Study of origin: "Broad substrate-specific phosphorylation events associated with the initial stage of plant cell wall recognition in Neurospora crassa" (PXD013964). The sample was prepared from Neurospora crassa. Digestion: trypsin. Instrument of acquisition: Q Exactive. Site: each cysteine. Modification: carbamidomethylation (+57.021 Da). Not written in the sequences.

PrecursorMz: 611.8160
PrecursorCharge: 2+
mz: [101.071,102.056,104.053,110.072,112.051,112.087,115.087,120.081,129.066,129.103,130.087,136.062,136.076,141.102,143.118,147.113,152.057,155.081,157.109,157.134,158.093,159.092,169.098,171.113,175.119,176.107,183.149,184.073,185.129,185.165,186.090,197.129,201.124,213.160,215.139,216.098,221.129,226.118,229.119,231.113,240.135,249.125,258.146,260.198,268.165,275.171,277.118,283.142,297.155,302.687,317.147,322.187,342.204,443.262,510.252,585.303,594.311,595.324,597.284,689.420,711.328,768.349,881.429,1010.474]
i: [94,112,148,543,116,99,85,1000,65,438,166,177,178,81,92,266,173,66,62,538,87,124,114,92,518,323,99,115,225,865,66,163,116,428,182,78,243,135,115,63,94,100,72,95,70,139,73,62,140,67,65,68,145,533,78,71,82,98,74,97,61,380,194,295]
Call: LVEIGNSGMFR, probability 99%
Modified residues: none
Calculated monoisotopic mass: 1221.6176 Da
Mass error: -0.1 ppm
Intensity explained: 39%
Bonds covered: 8 of 10
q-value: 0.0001
Source protein: Phenylalanine--tRNA ligase alpha subunit (NCU05095, Q1K5N8)
Species: Neurospora crassa
Neutral mass: 1221.617 Da
Stretches of unproven order: L1-V2, G8-M9
What each peak is: 175.119 -> y1, 322.187 -> y2, 510.252 -> y4, 597.284 -> y5, 711.328 -> y6, 768.349 -> y7, 881.429 -> y8, 1010.474 -> y9, 213.160 -> b2, 342.204 -> b3, 157.109 -> y1-H2O, 158.093 -> y1-NH3, 185.165 -> a2, 102.056 -> imm E, 104.053 -> imm M, 112.087 -> imm R-NH3, 120.081 -> imm F